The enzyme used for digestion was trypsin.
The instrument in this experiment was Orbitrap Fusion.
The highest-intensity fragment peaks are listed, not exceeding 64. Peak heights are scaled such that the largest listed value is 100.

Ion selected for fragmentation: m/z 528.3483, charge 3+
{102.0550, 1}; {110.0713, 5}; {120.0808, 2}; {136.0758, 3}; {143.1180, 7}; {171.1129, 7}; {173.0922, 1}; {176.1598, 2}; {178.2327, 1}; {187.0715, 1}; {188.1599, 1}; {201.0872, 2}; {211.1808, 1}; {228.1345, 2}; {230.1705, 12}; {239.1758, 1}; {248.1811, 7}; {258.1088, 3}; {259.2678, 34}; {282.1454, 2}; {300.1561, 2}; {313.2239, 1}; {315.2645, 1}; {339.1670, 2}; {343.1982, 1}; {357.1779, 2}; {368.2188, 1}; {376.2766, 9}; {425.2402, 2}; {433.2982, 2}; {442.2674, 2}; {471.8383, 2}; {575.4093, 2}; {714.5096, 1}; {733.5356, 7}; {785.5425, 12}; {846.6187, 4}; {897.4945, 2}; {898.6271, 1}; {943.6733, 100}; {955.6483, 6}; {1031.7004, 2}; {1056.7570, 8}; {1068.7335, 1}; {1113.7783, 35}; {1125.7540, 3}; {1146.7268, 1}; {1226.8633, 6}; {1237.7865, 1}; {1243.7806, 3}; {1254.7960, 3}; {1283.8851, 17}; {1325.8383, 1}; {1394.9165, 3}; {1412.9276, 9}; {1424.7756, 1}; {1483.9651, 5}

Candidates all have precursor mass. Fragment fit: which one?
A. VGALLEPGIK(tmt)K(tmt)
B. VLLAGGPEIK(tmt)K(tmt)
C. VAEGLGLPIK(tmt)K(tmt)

C, that is, VAEGLGLPIK(tmt)K(tmt).

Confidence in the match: secure, 99%
Assigned peaks: {"943.67": "y4", "1113.78": "y6", "1283.89": "y8", "230.17": "tag ion", "376.28": "y1", "1412.93": "y9", "1056.76": "y5", "143.12": "a2", "171.11": "b2", "733.54": "y2", "1226.86": "y7", "1483.97": "y10", "846.62": "y3", "258.11": "int(AEG)", "1394.92": "y9-18", "201.09": "int(AE)", "357.18": "b4", "228.13": "int(GLG)", "282.15": "b3-18", "300.16": "b3", "339.17": "b4-18", "187.07": "int(EG)", "102.06": "imm. E", "173.09": "int(AE-28)"}